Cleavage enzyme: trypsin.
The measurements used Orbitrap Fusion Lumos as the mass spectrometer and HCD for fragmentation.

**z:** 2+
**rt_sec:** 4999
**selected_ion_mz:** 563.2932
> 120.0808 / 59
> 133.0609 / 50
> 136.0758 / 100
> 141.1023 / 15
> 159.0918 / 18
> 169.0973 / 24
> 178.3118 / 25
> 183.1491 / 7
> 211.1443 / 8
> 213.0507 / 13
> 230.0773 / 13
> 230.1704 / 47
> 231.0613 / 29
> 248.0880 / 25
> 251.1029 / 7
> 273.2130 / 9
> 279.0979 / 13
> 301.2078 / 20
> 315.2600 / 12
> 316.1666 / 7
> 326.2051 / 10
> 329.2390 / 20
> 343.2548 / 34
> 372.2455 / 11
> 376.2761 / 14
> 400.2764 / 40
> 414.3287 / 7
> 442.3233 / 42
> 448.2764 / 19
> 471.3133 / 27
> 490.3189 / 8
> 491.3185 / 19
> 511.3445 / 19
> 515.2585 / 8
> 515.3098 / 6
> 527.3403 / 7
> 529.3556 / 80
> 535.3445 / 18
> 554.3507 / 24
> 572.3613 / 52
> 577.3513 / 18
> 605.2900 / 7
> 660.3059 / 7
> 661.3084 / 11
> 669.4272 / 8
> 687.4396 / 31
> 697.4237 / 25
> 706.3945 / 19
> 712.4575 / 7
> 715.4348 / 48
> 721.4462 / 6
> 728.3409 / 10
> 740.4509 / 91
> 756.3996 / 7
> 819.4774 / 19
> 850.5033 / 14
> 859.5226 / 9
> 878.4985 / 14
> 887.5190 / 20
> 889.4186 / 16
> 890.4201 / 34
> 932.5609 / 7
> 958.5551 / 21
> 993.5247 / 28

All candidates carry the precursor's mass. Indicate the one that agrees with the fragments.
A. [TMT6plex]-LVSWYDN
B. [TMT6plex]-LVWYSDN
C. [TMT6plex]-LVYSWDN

Answer A: [TMT6plex]-LVSWYDN.

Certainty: near certain, 99%
Fragment assignments:
136.0758	Imm-Y
529.3556	b3
133.0609	y1
715.4348	b4
230.1704	whole tag
442.3233	b2
343.2548	b1
687.4396	a4
231.0613	y2-NH3
993.5247	b6
248.0880	y2
697.4237	b4-H2O
511.3445	b3-H2O
159.0918	Imm-W
878.4985	b5
850.5033	a5
230.0773	y2-H2O
315.2600	a1
414.3287	a2